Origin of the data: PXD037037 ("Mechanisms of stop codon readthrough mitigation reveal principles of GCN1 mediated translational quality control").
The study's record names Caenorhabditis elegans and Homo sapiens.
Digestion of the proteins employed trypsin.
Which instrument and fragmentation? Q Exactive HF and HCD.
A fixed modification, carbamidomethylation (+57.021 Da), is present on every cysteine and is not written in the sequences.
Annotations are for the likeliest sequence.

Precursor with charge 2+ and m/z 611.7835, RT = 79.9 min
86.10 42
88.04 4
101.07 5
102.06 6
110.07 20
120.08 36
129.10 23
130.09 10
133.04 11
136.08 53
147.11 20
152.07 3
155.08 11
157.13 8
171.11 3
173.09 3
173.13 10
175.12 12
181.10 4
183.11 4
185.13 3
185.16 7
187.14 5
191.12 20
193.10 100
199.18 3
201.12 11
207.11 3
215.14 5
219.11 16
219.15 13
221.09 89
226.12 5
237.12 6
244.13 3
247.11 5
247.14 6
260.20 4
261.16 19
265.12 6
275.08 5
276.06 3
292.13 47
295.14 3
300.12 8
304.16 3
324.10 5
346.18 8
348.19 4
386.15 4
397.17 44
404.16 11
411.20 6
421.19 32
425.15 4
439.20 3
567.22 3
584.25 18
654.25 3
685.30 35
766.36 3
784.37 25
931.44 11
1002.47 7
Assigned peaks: 120.08: F immonium | 129.10: y1-H2O | 130.09: y1-NH3 | 133.04: C(cam) immonium | 136.08: Y immonium | 147.11: y1 | 173.13: internal VT-CO | 183.11: internal VT-H2O | 191.12: internal AF-CO | 193.10: a2 | 201.12: internal VT | 219.11: internal AF | 219.15: internal FV-CO | 221.09: b2 | 237.12: internal TY-CO | 244.13: y2-NH3 | 247.11: internal TY-H2O | 247.14: internal FV | 261.16: y2 | 265.12: internal TY | 275.08: internal CN | 292.13: b3 | 324.10: internal YC | 348.19: internal FVT | 404.16: y3-NH3 | 411.20: a4 | 421.19: y3 | 425.15: internal TYC | 439.20: b4 | 567.22: y4-NH3 | 584.25: y4 | 685.30: y5 | 766.36: y6-H2O | 784.37: y6 | 931.44: y7 | 1002.47: y8
Leading candidate: GYAFVTYCNK (prob. 0.99)
Modified residues: only the fixed ones; Chemical formula: C56H79N13O16S; Calculated monoisotopic mass: 1221.5488 Da; Precursor error: +2.9 ppm; Matched intensity: 75%; Cleavages seen: 8 of 9; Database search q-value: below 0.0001; Neutral mass: 1221.552 Da